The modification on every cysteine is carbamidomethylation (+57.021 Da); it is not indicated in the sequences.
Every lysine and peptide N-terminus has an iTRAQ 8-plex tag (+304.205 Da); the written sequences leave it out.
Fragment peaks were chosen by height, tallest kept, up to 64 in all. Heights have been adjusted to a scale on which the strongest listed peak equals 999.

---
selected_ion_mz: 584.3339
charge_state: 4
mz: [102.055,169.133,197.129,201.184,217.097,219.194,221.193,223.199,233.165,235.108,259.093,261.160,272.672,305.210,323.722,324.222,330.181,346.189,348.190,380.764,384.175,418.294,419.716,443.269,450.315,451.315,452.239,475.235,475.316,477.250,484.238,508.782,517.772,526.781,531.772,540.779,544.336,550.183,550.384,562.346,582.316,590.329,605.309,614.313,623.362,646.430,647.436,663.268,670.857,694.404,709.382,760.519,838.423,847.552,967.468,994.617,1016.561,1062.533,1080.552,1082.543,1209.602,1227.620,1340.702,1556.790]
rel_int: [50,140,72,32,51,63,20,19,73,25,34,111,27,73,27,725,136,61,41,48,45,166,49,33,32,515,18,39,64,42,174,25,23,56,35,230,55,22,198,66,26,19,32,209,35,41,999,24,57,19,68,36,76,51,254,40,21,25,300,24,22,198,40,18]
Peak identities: y1+ +K = 451.32; y2+ +V = 550.38; y3+ +P = 647.44; y3++ = 324.22; y4+ +L = 760.52; y4++ = 380.76; y5+ +S = 847.55; y6+ +F = 994.62; b1+ +I = 418.29; b2+ +G = 475.32; b3+ +S = 562.35; b4+ +M[+15.9949] = 709.38; b5+ +E = 838.42; b6+ +E = 967.47; b7+ +I = 1080.55; b8+ +F = 1227.62; b9+ +L = 1340.70; b3-H2O+ = 544.34; b7-H2O+ = 1062.53; b8-H2O+ = 1209.60; b11-H2O+ = 1556.79; int PV-CO = 169.13; int PV = 197.13; int FS-H2O = 217.10; int IF-CO = 233.17; int FS = 235.11; int EE = 259.09; int IF = 261.16; int LFS-H2O = 330.18; int LFS = 348.19; imm. E = 102.06; intact tag = 305.21
Rank 1: IGSM[+15.9949]EEIFLFSLPVK
ID confidence: 99%
Modified residues: oxidation on M4
Precursor mass error: -4.3 ppm
Taxon: Phaeodactylum tricornutum

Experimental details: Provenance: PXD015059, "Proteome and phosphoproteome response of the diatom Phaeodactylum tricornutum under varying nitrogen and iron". Taxonomy: Phaeodactylum tricornutum. The sample: material: cells. The proteins had been digested by trypsin. Spectrometer: LTQ Orbitrap Velos.